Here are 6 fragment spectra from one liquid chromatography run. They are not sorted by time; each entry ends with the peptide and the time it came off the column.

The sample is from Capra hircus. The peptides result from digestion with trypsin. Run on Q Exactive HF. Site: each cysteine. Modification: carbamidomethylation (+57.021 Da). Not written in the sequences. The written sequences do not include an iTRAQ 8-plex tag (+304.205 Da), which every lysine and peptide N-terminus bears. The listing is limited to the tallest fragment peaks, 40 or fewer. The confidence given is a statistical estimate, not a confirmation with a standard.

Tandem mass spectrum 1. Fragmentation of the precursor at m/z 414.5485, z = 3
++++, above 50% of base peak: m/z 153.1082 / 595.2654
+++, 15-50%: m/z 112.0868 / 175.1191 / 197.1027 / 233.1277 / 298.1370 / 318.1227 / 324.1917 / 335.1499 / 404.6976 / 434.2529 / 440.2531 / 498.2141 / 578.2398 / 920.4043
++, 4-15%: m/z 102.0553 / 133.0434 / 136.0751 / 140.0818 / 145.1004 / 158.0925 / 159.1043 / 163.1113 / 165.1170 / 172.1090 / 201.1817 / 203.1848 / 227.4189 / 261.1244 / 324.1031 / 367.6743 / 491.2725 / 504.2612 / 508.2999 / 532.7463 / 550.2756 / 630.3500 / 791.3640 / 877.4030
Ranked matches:
1. EGRPYCR (0.99)
Assignments: Imm-E = 102.0553, Imm-R-17 = 112.0868, Imm-C(cam) = 133.0434, Imm-Y = 136.0751, y1-17 = 158.0925, y1 = 175.1191, internal PY-28 = 233.1277, internal PY = 261.1244, y4^2 = 298.1370, y2-17 = 318.1227, internal YC = 324.1031, b3^2 = 324.1917, y2 = 335.1499, y5-17^2 = 367.6743, y6^2 = 404.6976, b1 = 434.2529, b2 = 491.2725, y3 = 498.2141, y4-17 = 578.2398, y4 = 595.2654, b3-17 = 630.3500, y6-17 = 791.3640
Recorded at 16.4 min

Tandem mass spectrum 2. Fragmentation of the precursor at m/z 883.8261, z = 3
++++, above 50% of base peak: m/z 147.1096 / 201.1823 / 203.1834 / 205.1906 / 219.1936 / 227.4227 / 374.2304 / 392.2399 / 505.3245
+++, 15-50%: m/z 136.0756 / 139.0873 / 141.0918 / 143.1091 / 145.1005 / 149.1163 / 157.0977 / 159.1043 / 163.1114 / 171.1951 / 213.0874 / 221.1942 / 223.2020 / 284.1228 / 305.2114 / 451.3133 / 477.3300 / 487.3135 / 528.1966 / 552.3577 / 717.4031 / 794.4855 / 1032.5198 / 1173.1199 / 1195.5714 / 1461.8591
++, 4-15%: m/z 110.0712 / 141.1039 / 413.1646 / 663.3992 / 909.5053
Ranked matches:
1. SLPDAEDYIKDLETK (0.99)
Assignments: Imm-Y = 136.0756, internal PDA = 284.1228, tag ion = 305.2114, b1 = 392.2399, internal PDAE = 413.1646, y1 = 451.3133, a2 = 477.3300, b2-18 = 487.3135, b2 = 505.3245, y2 = 552.3577, y3-18 = 663.3992, b4 = 717.4031, y4 = 794.4855, y5 = 909.5053, b7 = 1032.5198, b8 = 1195.5714
Recorded at 49.9 min

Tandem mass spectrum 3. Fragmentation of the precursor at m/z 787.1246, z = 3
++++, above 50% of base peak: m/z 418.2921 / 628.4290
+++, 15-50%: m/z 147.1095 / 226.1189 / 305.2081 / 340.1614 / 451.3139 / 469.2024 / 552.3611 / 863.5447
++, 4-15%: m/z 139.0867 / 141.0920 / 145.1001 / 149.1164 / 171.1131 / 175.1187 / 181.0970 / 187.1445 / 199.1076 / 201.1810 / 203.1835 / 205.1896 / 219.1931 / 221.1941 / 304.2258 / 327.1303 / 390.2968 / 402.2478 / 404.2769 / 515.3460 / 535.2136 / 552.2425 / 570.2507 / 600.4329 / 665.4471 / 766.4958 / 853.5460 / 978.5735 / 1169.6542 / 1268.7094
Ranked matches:
1. LPLPQNETLADPTLTK (0.99)
Assignments: internal PT-28 = 171.1131, internal PT-18 = 181.0970, internal PT = 199.1076, internal PQ = 226.1189, tag ion = 305.2081, internal PQN = 340.1614, a1 = 390.2968, b1 = 418.2921, y1 = 451.3139, internal PQNE = 469.2024, b2 = 515.3460, y2 = 552.3611, internal PQNET = 570.2507, a3 = 600.4329, b3 = 628.4290, y3 = 665.4471, y4 = 766.4958, b5 = 853.5460, y5 = 863.5447, y6 = 978.5735
Recorded at 48.8 min

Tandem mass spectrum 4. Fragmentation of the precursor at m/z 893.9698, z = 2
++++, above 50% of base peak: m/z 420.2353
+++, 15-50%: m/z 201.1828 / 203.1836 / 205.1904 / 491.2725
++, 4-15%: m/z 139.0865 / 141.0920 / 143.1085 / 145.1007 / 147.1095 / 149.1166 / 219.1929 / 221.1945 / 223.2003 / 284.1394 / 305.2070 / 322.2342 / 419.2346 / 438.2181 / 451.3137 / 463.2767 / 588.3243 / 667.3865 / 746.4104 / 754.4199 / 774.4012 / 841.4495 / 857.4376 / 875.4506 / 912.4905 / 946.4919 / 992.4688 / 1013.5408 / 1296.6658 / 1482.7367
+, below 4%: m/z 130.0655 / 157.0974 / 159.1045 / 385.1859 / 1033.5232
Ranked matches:
1. DAPWTASSSEK (0.99)
Assignments: internal PW = 284.1394, internal PWT = 385.1859, b1 = 420.2353, y1 = 451.3137, a2 = 463.2767, b2 = 491.2725, b3 = 588.3243, y3 = 667.3865, a4 = 746.4104, y4 = 754.4199, b4 = 774.4012, y5 = 841.4495, b5-18 = 857.4376, b5 = 875.4506, y6 = 912.4905, b6 = 946.4919, y7 = 1013.5408, b7 = 1033.5232, y9 = 1296.6658
Recorded at 31.5 min

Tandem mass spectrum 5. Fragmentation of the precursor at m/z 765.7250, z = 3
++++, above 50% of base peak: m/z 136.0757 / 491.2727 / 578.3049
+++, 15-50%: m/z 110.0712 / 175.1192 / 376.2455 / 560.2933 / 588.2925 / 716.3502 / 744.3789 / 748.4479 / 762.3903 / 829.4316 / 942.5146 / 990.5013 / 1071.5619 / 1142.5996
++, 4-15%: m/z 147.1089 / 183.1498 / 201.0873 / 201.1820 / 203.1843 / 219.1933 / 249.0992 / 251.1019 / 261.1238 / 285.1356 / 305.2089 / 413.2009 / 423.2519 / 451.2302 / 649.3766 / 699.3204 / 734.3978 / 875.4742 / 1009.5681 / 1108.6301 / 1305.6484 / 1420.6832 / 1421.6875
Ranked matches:
1. ADSPSIDYAELLQHFER (0.99)
Assignments: Imm-H = 110.0712, Imm-Y = 136.0757, y1 = 175.1192, internal AE = 201.0873, internal HF = 285.1356, b1 = 376.2455, internal PSID = 413.2009, y3 = 451.2302, b2 = 491.2727, b3-18 = 560.2933, b3 = 578.3049, y4 = 588.2925, y5-17 = 699.3204, y5 = 716.3502, a5 = 734.3978, b5-18 = 744.3789, b5 = 762.3903, y6 = 829.4316, b6 = 875.4742, y7 = 942.5146, b7 = 990.5013, y8 = 1071.5619, y9 = 1142.5996, y10 = 1305.6484, y11 = 1420.6832, y11 M+1 = 1421.6875
Recorded at 54.0 min

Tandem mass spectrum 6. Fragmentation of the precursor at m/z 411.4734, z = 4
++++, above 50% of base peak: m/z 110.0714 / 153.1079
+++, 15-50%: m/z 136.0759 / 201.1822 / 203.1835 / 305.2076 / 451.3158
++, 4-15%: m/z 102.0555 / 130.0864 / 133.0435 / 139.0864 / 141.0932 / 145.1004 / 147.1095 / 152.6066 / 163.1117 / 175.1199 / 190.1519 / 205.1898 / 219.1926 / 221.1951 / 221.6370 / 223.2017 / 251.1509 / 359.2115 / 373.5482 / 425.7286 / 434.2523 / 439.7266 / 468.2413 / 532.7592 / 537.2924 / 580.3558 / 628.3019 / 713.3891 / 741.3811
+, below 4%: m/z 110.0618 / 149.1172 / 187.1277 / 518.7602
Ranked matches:
1. YCLHGEAGK (0.98)
Assignments: Imm-E = 102.0555, Imm-H = 110.0714, Imm-C(cam) = 133.0435, Imm-Y = 136.0759, b4^2 = 439.7266, y1 = 451.3158, b5^2 = 468.2413, b6^2 = 532.7592, b2 = 628.3019, a3 = 713.3891, b3 = 741.3811
Recorded at 25.3 min